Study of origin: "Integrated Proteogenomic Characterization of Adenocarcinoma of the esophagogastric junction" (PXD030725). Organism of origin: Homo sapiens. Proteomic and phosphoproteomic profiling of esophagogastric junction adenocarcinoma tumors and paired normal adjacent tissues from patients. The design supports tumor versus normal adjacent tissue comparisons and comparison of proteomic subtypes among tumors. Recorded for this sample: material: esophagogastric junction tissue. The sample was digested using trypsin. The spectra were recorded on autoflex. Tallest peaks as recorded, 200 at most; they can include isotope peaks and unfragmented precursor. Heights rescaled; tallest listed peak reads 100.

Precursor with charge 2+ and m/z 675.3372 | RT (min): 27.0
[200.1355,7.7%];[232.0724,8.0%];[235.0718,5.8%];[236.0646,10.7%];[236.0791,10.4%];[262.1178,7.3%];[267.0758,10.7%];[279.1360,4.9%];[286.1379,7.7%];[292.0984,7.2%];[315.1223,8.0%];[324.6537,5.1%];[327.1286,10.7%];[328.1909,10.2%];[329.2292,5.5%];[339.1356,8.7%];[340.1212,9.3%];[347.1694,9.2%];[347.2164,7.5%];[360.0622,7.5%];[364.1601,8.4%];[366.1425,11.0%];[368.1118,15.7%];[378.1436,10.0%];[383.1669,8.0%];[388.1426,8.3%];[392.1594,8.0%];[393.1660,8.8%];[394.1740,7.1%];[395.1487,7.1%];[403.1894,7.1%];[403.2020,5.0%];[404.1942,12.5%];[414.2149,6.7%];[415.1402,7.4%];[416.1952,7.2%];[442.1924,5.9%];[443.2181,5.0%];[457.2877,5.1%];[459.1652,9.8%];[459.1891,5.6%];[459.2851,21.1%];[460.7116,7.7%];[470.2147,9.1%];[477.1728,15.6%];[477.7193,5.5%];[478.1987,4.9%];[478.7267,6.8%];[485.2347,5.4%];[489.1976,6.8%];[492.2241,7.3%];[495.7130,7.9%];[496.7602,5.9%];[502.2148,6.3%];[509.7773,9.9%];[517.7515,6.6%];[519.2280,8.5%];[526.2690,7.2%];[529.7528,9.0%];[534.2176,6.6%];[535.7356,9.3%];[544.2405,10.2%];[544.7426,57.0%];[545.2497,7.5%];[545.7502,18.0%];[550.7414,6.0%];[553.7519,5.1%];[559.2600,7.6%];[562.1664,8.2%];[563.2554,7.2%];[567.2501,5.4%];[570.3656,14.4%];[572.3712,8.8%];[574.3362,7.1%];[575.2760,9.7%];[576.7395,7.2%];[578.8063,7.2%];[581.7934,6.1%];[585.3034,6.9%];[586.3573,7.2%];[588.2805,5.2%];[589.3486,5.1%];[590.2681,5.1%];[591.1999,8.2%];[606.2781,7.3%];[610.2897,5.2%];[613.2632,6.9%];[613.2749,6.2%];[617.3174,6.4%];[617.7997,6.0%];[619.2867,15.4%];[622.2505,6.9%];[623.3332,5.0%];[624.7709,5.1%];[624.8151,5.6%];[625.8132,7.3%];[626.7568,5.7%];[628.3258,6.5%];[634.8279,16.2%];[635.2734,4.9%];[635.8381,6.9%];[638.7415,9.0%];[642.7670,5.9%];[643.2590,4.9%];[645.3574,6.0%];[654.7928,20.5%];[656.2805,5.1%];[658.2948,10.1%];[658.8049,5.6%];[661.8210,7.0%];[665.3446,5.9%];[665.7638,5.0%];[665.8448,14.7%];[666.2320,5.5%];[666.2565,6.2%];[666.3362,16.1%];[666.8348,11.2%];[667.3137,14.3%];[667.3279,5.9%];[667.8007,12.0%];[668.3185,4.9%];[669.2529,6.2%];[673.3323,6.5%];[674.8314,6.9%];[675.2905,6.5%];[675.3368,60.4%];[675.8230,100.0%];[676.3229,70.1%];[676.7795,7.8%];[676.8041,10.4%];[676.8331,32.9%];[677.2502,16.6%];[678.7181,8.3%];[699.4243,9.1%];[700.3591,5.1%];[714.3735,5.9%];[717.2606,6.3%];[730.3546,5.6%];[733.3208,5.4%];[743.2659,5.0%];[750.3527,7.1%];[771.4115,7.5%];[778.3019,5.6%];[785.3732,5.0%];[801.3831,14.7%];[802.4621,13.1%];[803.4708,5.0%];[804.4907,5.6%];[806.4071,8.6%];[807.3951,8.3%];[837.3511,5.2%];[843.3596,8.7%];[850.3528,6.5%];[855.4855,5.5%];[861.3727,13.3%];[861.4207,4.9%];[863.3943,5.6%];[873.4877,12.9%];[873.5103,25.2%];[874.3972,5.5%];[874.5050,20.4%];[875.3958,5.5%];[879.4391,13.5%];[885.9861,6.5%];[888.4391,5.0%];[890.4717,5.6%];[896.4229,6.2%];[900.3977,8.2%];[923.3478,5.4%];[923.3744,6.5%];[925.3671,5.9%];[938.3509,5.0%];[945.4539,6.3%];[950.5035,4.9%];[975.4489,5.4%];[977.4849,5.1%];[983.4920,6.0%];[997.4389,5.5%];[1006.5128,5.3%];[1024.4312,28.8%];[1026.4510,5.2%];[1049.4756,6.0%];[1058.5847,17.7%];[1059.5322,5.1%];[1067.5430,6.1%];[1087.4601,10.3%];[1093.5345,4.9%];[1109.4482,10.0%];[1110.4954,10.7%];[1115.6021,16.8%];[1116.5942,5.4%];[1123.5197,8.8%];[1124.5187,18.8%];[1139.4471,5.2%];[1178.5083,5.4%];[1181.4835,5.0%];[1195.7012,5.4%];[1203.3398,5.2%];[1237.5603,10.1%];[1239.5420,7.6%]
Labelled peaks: b2 (235.0718) | b3 (292.0984) | b5-H2O (459.1652) | y4 (459.2851) | b5 (477.1728) | y5 (572.3712) | precursor-H2O 2+ (666.3362) | precursor-H2O 2+ isotope (666.8348) | precursor 2+ (675.3368) | b7 (677.2502) | b8 (778.3019) | y7 (802.4621) | y7 isotope (803.4708) | y8-H2O (855.4855) | y8 (873.5103) | y10 (1058.5847) | y11 (1115.6021)
Interpretation: M[Oxidation]SGGQAETLLQAK
Confidence in the match: 99%
Molecular formula: C55H96N16O21S; Calculated monoisotopic mass: 1348.6657 Da; Intensity explained: 14%; Cleavages seen: 7 of 12; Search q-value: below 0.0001; Organism: Homo sapiens; Precursor neutral mass: 1348.660 Da